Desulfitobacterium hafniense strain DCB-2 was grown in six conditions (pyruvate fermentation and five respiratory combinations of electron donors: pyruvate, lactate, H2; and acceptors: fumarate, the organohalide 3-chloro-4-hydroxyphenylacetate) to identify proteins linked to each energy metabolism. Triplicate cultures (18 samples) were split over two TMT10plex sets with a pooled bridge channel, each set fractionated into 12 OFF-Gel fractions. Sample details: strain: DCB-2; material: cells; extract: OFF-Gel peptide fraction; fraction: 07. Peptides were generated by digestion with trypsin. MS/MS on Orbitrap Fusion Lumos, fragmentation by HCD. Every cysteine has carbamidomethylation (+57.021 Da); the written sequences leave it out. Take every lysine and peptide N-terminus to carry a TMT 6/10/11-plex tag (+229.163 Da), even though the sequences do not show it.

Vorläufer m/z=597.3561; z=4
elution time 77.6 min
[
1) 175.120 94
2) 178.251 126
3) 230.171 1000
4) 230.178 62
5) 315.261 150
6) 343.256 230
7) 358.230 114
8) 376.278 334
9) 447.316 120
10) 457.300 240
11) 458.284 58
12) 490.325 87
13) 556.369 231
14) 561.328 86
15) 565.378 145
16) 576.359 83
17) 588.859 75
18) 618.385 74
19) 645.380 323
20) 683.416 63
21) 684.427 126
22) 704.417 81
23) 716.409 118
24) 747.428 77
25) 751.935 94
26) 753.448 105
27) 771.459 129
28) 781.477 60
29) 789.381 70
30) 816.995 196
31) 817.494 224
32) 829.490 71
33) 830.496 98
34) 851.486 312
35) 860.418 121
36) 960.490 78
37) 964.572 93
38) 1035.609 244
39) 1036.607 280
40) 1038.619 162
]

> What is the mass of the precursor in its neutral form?
2385.395 Da = 4 × (m/z − 1.00728).

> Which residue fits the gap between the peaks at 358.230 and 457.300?
Here the gap is 99.070, a match for valine (V) with its residue mass of 99.068.

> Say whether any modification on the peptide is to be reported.
No.

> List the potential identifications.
{"QVVQSISNGELKPGDK": "99%"}

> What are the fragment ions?
230.17 → cleaved tag
358.23 → b1
376.28 → y1
457.30 → b2
556.37 → b3
645.38 → y4
684.43 → b4
751.94 → y10++
753.45 → b5-H2O
771.46 → b5